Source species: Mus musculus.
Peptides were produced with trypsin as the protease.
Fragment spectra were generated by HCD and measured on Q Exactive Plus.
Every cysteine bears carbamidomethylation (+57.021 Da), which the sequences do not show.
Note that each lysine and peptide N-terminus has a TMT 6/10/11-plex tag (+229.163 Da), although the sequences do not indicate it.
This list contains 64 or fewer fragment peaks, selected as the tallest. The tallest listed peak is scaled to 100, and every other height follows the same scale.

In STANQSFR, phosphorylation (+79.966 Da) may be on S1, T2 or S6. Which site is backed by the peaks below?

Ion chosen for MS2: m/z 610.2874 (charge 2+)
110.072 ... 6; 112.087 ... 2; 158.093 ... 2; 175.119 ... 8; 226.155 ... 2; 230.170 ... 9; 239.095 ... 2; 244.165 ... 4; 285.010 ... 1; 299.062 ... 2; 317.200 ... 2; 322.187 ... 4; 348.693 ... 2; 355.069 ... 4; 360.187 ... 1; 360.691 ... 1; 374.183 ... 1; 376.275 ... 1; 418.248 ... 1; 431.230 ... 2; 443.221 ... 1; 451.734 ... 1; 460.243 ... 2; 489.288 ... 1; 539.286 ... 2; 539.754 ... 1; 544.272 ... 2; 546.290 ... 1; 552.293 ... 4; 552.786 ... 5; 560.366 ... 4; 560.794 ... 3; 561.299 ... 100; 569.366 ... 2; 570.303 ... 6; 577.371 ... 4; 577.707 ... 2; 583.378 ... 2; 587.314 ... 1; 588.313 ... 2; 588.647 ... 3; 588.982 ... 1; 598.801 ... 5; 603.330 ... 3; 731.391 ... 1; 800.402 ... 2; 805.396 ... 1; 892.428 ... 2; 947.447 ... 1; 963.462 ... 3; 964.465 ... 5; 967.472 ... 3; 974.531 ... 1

Modification site S6, peptide STANQS(ph)FR. The observation of b3 at 489.288, b4 at 603.330 and b5 at 731.391 is consistent with S6 and inconsistent with T2. What is seen for b1 at 317.200, b3 at 489.288 and b4 at 603.330 fits S6 and does not fit S1.

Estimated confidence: almost certain, 99%
Peak annotations: y1 at 175.119, y2 at 322.187, b1 at 317.200, b2 at 418.248, b3 at 489.288, b4 at 603.330, b5 at 731.391, y1-NH3 at 158.093, y7-H3PO4 at 805.396, b6-H3PO4 at 800.402, prec-H3PO4²⁺ at 561.299, imm R-NH3 at 112.087, cleaved tag at 230.170